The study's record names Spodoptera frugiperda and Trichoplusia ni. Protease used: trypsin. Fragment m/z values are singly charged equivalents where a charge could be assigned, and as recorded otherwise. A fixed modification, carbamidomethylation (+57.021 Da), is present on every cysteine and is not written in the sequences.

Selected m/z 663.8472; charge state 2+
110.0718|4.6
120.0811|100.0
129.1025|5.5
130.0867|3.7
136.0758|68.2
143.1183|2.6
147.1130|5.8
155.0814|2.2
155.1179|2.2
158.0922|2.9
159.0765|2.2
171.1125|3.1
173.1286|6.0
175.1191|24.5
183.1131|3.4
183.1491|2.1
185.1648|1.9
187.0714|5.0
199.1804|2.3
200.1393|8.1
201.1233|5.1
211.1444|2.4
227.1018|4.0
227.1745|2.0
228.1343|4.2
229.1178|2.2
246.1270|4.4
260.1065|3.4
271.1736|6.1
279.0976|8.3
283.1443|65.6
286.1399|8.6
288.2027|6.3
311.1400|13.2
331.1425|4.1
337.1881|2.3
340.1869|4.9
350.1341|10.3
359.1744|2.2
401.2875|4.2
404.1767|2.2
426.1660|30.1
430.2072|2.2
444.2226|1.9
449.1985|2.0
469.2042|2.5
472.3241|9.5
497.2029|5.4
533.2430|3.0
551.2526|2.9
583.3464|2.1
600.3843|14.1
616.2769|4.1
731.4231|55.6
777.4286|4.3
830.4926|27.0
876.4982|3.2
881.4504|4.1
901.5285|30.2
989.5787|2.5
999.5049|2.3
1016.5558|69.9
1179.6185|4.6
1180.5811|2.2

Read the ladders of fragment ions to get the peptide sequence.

Precursor m/z 663.8472, charge 2+, neutral mass 1325.680 Da.

With water plus a proton (19.018) as the starting point, the y ladder from the C-terminus reads:
y1 175.1191: +156.1013 = R
y2 288.2027: +113.0836 = L/I
y3 401.2875: +113.0848 = L/I
y4 472.3241: +71.0366 = A
y5 600.3843: +128.0602 = Q
y6 731.4231: +131.0388 = M
y7 830.4926: +99.0695 = V
y8 901.5285: +71.0359 = A
y9 1016.5558: +115.0273 = D
y10 1179.6185: +163.0627 = Y
Spacing between the final y ion and MH+: 147.07 = F

In the b series, reading runs from the N-terminus and begins at a proton (1.007):
b2 311.1400: +310.1327 = a gap that may be F + Y (this step gives no order)
b3 426.1660: +115.0260 = D
b4 497.2029: +71.0369 = A

Answer: the peptide is FYDAVMQAILR, with calculated mass 1325.680 Da. The ladders do not distinguish L from I.

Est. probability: 0.99
Fragment ions:
175.12 y1
288.20 y2
401.29 y3
472.32 y4
600.38 y5
731.42 y6
830.49 y7
901.53 y8
1016.56 y9
1179.62 y10
311.14 b2
426.17 b3
497.20 b4
158.09 y1-NH3
271.17 y2-NH3
283.14 a2
143.12 int AV-CO
159.08 int DA-CO
171.11 int AV
187.07 int DA
199.18 int IL-CO
227.17 int IL
260.11 int MQ
279.10 int YD
286.14 int DAV
331.14 int MQA
350.13 int YDA
359.17 int VMQ
120.08 imm. F
136.08 imm. Y